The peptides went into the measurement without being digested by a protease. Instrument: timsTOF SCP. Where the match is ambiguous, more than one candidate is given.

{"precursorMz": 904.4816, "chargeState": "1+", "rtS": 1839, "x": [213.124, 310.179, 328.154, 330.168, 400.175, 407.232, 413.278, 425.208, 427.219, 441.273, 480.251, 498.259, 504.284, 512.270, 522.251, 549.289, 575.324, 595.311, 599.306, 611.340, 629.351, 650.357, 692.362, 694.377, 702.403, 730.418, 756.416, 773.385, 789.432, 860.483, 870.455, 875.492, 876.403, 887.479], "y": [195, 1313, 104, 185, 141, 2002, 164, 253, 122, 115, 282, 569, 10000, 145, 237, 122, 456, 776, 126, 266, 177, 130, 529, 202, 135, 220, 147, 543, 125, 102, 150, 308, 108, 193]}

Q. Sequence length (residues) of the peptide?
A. Residue count: 9.

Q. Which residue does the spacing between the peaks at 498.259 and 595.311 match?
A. The two peaks differ by 97.052; this matches proline (P), residue mass 97.053.

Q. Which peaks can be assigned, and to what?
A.
y2 +PP 213.124
y3 +P 310.179
y4 +P 407.232
y5 +P 504.284
y6 +A 575.324
b3 +TEV 330.168
b5 +AP 498.259
b6 +P 595.311
b7 +P 692.362
b8 +P 789.432
b5-H2O 480.251

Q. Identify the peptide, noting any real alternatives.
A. TEVAPPPPP
Confidence: 90%